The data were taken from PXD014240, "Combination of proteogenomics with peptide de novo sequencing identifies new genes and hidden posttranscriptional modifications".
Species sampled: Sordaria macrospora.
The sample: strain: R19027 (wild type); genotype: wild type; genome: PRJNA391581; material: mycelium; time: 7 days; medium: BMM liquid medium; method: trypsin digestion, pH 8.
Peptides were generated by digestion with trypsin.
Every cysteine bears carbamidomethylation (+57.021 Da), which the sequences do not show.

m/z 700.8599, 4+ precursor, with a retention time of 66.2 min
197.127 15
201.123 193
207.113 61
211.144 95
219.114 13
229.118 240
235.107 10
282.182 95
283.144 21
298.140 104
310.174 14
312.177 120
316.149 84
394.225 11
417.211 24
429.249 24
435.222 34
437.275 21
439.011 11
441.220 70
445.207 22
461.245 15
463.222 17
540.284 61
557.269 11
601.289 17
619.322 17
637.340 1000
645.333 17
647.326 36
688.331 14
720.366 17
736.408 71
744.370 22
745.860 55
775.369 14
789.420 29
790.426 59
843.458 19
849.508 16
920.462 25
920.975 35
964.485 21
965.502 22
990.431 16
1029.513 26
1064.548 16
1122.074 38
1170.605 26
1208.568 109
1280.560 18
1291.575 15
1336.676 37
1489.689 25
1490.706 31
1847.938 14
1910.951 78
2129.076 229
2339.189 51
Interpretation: VESFPLAFASSQTVKDEDIVPVEHR (99%)
PTMs: none
Chemical formula: C125H194N32O41
Calculated mass: 2799.4079 Da
Error: +0.9 ppm
Share of listed intensity explained: 71%
Cleavages seen: 12 of 24
Protein: 7alpha-cephem-methoxylase P8 chain (SMACR_02342, A0A8S8ZXA4)
Protein's organism: Sordaria macrospora
Precursor neutral mass: 2799.410 Da
Peptide ends: one end was not made by the enzyme
Residues whose order the peaks leave open: V1-E2, P5-L6, A7-V14, D16-D18, H24-R25
Explained peaks: 197.127 internal VP; 201.123 a2; 207.113 internal SF-CO; 211.144 internal PL; 219.114 internal AF; 229.118 b2; 235.107 internal SF; 282.182 internal PLA; 298.140 b3-H2O; 310.174 y5-H2O++; 312.177 y2; 316.149 b3; 429.249 internal FPLA; 435.222 a4; 441.220 y3; 445.207 b4-H2O; 463.222 b4; 540.284 y4; 619.322 y5-H2O; 637.340 y5; 736.408 y6; 849.508 y7; 1064.548 y19++; 1122.074 b21-H2O++; 1208.568 y10; 1336.676 y11